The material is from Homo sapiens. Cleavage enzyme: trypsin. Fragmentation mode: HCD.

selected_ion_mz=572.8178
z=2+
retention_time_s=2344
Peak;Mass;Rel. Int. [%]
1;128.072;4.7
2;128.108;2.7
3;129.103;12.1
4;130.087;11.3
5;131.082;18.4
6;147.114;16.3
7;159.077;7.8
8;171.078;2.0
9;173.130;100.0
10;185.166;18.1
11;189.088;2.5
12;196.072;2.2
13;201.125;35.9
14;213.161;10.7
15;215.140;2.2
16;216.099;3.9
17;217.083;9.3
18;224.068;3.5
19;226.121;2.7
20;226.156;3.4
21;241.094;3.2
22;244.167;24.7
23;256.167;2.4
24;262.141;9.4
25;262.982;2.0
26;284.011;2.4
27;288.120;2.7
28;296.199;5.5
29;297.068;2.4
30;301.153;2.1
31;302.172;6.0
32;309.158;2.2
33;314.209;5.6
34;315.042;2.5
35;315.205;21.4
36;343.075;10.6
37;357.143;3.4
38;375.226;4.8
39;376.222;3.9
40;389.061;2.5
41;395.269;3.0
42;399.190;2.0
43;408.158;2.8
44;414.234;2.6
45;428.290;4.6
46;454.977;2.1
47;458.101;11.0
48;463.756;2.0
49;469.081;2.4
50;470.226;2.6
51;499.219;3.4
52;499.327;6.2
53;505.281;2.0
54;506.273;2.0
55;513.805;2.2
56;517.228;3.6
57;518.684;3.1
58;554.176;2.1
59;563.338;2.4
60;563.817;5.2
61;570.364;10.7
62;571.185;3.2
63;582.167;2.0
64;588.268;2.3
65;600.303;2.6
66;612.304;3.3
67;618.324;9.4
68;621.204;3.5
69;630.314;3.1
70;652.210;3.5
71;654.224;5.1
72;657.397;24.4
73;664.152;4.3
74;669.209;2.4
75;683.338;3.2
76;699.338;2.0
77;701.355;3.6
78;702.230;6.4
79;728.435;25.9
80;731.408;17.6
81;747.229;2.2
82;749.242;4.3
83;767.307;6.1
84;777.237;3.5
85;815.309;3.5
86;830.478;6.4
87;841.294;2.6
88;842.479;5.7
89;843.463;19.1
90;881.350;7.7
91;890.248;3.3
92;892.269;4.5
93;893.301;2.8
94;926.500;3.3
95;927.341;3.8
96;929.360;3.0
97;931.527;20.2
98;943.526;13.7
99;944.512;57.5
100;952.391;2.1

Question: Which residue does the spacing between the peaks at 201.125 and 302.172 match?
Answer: The gap is 101.047, which matches threonine (T), residue mass 101.048.

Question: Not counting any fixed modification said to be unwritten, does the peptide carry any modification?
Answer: Yes: deamidation on N4.

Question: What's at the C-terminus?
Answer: K, lysine.

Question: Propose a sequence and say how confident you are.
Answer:
* SITN[+0.9840]ASAAIAPK (confidence 99%)

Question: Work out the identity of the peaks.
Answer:
  129.103 y1-H2O
  130.087 y1-NH3
  131.082 internal-AS-CO
  147.114 y1
  159.077 internal-AS
  173.130 a2
  189.088 internal-TN[+0.9840]-CO
  201.125 b2
  215.140 internal-IT
  217.083 internal-TN[+0.9840]
  226.156 y2-H2O
  244.167 y2
  256.167 internal-AAI
  288.120 internal-TN[+0.9840]A
  301.153 internal-ASAA
  302.172 b3
  315.205 y3
  399.190 b4-H2O
  428.290 y4
  463.756 y10-H2O²⁺
  470.226 b5-H2O
  499.327 y5
  563.817 parent-H2O²⁺
  570.364 y6
  657.397 y7
  699.338 b8-H2O
  728.435 y8
  843.463 y9
  926.500 y10-H2O
  944.512 y10

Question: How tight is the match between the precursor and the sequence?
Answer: Error +6.5 ppm vs. calculated m/z 572.8141.

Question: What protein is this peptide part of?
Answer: Cytochrome P450 4F12 (CYP4F12, Q9HCS2), residues 109 to 120.